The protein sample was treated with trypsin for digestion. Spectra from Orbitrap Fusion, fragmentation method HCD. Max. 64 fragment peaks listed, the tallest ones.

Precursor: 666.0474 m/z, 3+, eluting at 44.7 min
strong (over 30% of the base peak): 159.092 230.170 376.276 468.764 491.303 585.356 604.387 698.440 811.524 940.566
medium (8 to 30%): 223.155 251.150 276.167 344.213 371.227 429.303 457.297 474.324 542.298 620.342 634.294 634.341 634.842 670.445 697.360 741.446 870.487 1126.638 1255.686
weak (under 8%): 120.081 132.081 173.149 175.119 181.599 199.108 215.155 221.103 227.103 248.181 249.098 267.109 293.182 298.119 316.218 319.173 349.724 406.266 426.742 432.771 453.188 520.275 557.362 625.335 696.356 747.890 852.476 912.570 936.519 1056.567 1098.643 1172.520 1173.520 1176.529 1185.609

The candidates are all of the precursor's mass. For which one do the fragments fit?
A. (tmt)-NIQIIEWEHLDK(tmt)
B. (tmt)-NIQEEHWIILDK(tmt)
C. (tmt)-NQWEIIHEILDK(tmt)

A, namely (tmt)-NIQIIEWEHLDK(tmt). Matched b and y ions stand at 16 for A, 6 for B and 4 for C.

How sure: very strong, 99%
Assignments: b3 = 585.36 | b4 = 698.44 | y1 = 376.28 | y2 = 491.30 | immonium W = 159.09 | y3 = 604.39 | b6 = 940.57 | intact tag = 230.17 | b5 = 811.52 | b2 = 457.30 | y4 = 741.45 | y4++ = 371.23 | b1 = 344.21 | int IIEW = 542.30 | b8 = 1255.69 | a4 = 670.45 | int HL-CO = 223.16 | int HL = 251.15 | y5 = 870.49 | b7 = 1126.64 | a2 = 429.30 | a6 = 912.57 | y6 = 1056.57 | int EH-H2O = 249.10 | a3 = 557.36 | int EH = 267.11 | int WEH = 453.19 | y5-H2O = 852.48 | a1 = 316.22 | y5-H2O++ = 426.74 | y6-NH3++ = 520.28 | y7 = 1185.61